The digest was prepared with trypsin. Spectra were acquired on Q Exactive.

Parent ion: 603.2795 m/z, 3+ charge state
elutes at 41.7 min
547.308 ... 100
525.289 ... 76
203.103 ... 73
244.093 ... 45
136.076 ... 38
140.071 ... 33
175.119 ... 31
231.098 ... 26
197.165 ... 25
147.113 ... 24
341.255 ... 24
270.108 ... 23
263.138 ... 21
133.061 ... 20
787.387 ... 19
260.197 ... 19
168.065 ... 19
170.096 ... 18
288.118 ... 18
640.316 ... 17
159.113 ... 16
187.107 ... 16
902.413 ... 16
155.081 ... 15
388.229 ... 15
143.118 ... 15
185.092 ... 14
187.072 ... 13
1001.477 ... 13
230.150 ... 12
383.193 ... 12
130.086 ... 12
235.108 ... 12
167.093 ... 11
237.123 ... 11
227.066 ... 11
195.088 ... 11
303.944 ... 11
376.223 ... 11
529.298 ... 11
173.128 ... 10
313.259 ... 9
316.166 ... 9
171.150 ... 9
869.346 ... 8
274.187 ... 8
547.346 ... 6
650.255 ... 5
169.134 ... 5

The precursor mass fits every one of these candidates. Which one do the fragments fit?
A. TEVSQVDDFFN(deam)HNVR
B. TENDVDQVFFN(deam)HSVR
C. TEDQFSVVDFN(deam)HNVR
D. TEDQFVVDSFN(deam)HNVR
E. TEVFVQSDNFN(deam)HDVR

C, that is, TEDQFSVVDFN(deam)HNVR. Matches (b and y ions) = 7 for A, 3 for B, 9 for C, 7 for D and 4 for E.

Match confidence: 99%
Labelled peaks: y1 175.119, a2 203.103, b2 231.098, y2 274.187, y3 388.229, y4 525.289, y5 640.316, y6 787.387, y7 902.413, y8 1001.477